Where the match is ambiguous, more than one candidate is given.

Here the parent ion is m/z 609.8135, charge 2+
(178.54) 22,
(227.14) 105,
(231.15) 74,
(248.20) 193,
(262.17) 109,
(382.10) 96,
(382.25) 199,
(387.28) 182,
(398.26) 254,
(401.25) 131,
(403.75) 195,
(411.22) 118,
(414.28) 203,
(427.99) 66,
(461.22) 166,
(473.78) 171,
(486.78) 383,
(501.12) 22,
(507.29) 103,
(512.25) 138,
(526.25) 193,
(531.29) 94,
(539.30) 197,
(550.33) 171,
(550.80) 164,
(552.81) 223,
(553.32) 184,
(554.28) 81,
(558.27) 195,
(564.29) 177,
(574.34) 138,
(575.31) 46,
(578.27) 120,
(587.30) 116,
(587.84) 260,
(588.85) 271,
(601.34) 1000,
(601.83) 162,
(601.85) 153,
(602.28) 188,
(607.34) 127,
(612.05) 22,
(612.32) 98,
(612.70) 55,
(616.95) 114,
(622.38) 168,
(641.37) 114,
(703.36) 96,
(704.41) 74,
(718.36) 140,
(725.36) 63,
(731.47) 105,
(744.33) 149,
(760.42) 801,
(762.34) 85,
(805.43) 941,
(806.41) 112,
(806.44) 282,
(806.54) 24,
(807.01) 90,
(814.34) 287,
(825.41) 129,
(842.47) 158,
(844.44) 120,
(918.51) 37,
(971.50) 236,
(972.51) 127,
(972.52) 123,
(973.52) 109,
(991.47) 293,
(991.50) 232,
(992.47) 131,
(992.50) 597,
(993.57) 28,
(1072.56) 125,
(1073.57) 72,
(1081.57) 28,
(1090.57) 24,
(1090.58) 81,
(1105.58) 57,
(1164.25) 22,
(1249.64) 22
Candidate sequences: {"KVGEPTTEETK": 0.99}
Elemental formula: C51H87N13O21
Intensity explained: 21%
Bond coverage: 7 of 10
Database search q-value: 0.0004
Species: Saccharomyces cerevisiae
Measured neutral mass: 1217.612 Da
Stretches of unproven order: G3-E4, P5-T6, T7-E8
Peaks accounted for:
231.15 y2-NH3
248.20 y2
414.28 b4
607.34 y5
612.32 b6
805.43 y7
806.41 y7 13C
825.41 b8-NH3
842.47 b8
971.50 b9
972.51 b9 13C
991.47 y9
1072.56 b10
1090.58 y10

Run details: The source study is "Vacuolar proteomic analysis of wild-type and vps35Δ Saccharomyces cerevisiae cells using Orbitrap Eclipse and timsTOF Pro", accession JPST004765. Species of origin: Saccharomyces cerevisiae. Vacuoles isolated from stationary-phase yeast cells; label-free LC-MS/MS acquired on Orbitrap Eclipse and timsTOF Pro for cross-validation. Experimental condition: strain: BY4741; material: isolated vacuoles; genotype: vps35 deletion; time: stationary phase. Digestion enzyme: trypsin. Fragment m/z values are accurate only to about 0.5.